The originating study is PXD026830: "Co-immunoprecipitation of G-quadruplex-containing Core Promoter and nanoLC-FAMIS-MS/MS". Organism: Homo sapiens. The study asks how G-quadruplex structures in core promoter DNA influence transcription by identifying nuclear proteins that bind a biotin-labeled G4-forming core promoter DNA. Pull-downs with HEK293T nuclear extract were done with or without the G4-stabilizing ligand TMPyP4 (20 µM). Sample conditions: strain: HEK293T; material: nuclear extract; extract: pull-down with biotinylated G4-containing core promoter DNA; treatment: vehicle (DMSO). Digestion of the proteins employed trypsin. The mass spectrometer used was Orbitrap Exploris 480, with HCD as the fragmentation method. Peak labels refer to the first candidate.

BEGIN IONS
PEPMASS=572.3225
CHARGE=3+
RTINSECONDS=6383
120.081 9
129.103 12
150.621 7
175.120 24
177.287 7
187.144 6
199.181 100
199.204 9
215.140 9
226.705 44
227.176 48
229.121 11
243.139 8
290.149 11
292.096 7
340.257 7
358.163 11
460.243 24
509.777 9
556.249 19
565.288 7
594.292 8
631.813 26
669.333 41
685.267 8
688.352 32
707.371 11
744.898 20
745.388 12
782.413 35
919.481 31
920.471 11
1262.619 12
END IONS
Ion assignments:
175.120 → y1
199.181 → a2
227.176 → b2
229.121 → LD internal
290.149 → y2
340.257 → b3
358.163 → LDE internal
460.243 → y7++
509.777 → y8++
556.249 → y4
565.288 → y9-H2O++
631.813 → y10++
669.333 → y5
688.352 → y11++
744.898 → y12++
782.413 → y6
919.481 → y7
1262.619 → y10
Peptide candidates: {"LLILDEVHLLHEDR": "very strong"}
Modified residues: none
Molecular formula: C77H127N21O23
Explained intensity: 74%
Bonds covered: 10 of 13
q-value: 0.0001
Species: Homo sapiens
Precursor neutral mass: 1713.946 Da
Residues the ladder does not order: D5-E6, H11-E12